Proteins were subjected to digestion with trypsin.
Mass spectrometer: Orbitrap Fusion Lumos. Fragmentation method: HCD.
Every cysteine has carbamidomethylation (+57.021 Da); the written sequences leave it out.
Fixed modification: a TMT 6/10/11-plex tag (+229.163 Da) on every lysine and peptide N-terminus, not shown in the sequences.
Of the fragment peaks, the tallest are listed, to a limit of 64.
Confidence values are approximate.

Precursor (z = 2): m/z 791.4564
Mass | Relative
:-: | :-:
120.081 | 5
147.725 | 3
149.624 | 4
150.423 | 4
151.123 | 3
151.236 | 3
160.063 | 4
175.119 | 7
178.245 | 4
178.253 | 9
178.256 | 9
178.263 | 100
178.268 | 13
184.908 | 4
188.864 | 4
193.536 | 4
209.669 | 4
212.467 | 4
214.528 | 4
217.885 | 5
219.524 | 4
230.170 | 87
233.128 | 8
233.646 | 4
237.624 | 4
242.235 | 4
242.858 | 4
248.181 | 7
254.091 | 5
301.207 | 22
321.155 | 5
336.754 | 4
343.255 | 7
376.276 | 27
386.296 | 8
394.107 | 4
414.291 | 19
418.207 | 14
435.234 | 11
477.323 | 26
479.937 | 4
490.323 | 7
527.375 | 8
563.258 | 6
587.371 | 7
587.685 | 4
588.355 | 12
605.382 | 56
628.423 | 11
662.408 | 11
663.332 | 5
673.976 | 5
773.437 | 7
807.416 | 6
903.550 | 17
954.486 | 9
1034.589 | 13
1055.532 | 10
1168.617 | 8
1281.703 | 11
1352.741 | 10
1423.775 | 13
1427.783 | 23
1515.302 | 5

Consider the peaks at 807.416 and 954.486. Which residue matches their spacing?
That is a gap of 147.070, so it matches phenylalanine (F) (residue mass 147.068).

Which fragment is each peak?
  175.119 y1 +R
  435.234 y3 +PY
  807.416 y7
  954.486 y8 +F
  1055.532 y9 +T
  1168.617 y10 +I
  1281.703 y11 +L
  301.207 b1 +A
  414.291 b2 +L
  527.375 b3 +I
  628.423 b4 +T
  903.550 b7 +FAG
  1034.589 b8 +M
  321.155 y2-17
  418.207 y3-17
  386.296 a2
  120.081 immonium F
  230.170 intact tag

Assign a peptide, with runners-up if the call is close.
ALITFAGMIPYR (0.99)

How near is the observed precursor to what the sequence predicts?
The calculated m/z comes out at 791.4549, for an error of +1.9 ppm.

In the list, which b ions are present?
b1, b2, b3, b4, b7 and b8.

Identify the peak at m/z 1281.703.
mz=1281.703; ion=y11; description=the last 11 residues (LITFAGMIPYR), charge 1+

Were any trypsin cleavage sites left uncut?
No missed sites.